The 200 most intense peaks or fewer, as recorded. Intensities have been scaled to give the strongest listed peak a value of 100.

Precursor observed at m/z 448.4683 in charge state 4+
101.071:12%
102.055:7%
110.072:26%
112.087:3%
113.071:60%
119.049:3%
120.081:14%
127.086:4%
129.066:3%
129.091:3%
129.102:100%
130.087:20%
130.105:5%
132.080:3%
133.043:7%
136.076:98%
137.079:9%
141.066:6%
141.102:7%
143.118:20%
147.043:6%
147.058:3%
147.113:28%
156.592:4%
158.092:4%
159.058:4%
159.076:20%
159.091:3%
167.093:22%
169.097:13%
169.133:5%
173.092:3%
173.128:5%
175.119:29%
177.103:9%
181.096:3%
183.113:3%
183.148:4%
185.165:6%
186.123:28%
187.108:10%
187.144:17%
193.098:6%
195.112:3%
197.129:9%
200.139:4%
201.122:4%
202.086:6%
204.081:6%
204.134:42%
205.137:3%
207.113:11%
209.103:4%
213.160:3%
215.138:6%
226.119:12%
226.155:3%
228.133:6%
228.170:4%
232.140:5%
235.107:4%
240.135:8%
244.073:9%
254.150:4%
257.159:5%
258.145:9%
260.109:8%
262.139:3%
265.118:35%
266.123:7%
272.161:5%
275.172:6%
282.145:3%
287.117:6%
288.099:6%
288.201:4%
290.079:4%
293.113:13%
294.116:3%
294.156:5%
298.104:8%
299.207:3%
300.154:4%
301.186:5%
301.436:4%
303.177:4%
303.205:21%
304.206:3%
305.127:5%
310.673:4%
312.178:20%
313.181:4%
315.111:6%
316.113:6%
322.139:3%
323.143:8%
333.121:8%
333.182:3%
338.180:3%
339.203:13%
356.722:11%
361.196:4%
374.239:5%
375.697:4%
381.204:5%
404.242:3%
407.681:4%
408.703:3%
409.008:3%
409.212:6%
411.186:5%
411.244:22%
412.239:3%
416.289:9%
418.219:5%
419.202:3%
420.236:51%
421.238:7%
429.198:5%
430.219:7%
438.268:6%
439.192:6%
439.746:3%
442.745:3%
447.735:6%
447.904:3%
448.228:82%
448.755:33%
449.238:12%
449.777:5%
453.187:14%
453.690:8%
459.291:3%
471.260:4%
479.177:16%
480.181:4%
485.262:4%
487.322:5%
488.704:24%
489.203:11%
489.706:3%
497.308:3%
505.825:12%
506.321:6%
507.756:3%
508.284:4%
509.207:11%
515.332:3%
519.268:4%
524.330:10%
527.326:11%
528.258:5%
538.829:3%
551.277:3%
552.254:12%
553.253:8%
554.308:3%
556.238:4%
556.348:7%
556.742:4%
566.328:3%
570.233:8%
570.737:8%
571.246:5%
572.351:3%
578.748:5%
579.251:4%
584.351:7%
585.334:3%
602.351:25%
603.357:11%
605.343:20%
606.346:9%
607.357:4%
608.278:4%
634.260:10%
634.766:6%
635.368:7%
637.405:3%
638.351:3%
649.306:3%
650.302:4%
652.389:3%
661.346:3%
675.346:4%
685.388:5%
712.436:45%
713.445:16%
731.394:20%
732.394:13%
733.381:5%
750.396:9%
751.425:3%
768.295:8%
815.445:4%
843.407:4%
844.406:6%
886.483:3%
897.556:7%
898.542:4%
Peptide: (+57.02)-HQADVC(+57.02)HAYQIVHR, probability 45%; or H(+57.02)QADVC(+57.02)HAYQIVHR, probability 25%
Fragment ions for the leading candidate:
  175.119 y1
  312.178 y2
  156.592 y2^2
  411.244 y3
  524.330 y4
  652.389 y5
  815.445 y6
  886.483 y7
  323.143 b2
  509.207 b4
  608.278 b5
  768.295 b6
  453.187 b7^2
  488.704 b8^2
  570.233 b9^2
  634.260 b10^2
  158.092 y1-NH3
  506.321 y4-H2O
  254.150 y4-NH3^2
  635.368 y5-NH3
  167.093 a1
  101.071 Imm-Q
  110.072 Imm-H
  112.087 Imm-R-NH3
  133.043 Imm-C(cam)
  136.076 Imm-Y
  137.079 Imm-Y isotope
  313.181 y2 isotope
  453.690 b7^2 isotope
  489.203 b8^2 isotope
  489.706 b8^2 2nd isotope
  570.737 b9^2 isotope
  634.766 b10^2 isotope

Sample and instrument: Derived from Equus caballus. Recorded for this sample: material: embryo (conceptus). Digestion was done with trypsin. Instrument and fragmentation method: Q Exactive HF, HCD.